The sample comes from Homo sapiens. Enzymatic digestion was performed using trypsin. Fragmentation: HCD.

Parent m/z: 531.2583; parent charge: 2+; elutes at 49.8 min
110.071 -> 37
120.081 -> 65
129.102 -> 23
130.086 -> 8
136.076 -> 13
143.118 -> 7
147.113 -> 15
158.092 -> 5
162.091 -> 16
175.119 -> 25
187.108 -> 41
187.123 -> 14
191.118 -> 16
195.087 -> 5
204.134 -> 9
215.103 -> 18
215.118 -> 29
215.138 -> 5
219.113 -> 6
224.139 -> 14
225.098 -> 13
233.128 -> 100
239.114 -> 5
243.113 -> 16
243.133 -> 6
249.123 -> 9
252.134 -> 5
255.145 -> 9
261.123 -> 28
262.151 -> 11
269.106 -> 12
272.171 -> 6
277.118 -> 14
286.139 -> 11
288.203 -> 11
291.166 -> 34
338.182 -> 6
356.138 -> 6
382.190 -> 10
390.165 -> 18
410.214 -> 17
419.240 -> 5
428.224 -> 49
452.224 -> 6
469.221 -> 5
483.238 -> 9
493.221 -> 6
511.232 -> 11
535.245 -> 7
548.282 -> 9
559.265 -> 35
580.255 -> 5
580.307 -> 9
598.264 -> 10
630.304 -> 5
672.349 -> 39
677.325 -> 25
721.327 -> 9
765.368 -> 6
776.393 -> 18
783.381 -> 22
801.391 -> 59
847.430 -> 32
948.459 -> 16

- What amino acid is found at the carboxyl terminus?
  That is lysine (K).

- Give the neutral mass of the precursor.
  It is 1060.502 Da, since (m/z − 1.00728) × 2 gives that value.

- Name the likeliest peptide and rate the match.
  [+42.0106]-AFELMHSGK [99%]

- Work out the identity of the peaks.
  147.113 is y1; 204.134 is y2; 291.166 is y3; 428.224 is y4; 559.265 is y5; 672.349 is y6; 801.391 is y7; 948.459 is y8; 261.123 is b2; 390.165 is b3; 129.102 is y1-H2O; 130.086 is y1-NH3; 187.108 is y2-NH3; 410.214 is y4-H2O; 783.381 is y7-H2O; 243.113 is b2-H2O; 233.128 is a2; 215.138 is int. EL-CO; 225.098 is int. HS; 243.133 is int. EL; 249.123 is int. FE-CO; 269.106 is int. MH; 277.118 is int. FE; 356.138 is int. MHS; 382.190 is int. LMH; 469.221 is int. LMHS; 511.232 is int. ELMH; 110.071 is immonium H; 120.081 is immonium F